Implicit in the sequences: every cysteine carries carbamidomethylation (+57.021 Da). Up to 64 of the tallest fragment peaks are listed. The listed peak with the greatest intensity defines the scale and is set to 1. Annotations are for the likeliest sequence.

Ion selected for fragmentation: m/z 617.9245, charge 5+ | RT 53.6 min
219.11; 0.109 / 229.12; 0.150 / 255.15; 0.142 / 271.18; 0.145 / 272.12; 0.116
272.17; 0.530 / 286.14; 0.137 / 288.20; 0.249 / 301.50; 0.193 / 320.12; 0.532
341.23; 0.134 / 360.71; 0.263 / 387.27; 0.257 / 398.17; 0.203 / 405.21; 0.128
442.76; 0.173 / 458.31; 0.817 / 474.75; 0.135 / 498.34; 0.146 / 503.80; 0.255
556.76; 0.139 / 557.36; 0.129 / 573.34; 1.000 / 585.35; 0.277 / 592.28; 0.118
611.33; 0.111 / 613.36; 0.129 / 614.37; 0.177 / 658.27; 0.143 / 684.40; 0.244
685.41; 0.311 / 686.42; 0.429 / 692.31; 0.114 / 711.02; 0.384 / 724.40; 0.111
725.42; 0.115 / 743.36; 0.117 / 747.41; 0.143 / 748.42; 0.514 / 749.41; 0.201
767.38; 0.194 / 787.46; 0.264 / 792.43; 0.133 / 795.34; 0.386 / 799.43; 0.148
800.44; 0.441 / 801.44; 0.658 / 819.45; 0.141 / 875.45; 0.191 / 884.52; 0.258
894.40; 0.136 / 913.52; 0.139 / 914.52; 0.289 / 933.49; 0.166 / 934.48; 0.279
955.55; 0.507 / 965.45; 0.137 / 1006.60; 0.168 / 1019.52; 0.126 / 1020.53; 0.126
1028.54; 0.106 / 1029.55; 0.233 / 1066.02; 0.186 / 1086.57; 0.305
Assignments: y2 +LR = 288.20 | y3 +V = 387.27 | y4 +A = 458.31 | y5 +D = 573.34 | y6 +I = 686.42 | y7 +T = 787.46 | y9 +PA = 955.55 | y16^2 = 875.45 | b3 +IAR = 341.23 | b5 +PF = 585.35 | b6 +Y = 748.42 | b7 +A = 819.45 | b8^2 +E = 474.75 | b9 +A = 1019.52 | b19^2 = 1066.02 | b19^3 = 711.02 | b20^3 +P = 743.36 | y2-17 = 271.18 | b7-18 = 801.44 | a5 = 557.36 | int AF = 219.11 | int ID = 229.12 | int AEA = 272.12 | int DAV = 286.14 | b9+i = 1020.53
Best hit: IARPFYAEAFAVHEERGADPATIDAVLR
Estimated confidence: 99%
Modifications: none; Calculated monoisotopic mass: 3084.5781 Da; Mass error: +2.6 ppm; Explained intensity: 47%; Backbone bonds with an ion: 15 of 27; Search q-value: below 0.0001

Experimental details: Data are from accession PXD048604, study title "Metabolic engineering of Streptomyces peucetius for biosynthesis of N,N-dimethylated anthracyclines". Sample organism: Streptomyces peucetius subsp. caesius. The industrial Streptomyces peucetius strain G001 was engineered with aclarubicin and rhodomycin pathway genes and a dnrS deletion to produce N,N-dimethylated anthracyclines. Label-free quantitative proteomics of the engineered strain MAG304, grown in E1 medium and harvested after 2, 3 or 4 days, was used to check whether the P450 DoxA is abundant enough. The protease used was trypsin. MS2 spectra: HCD, acquired on Q Exactive HF.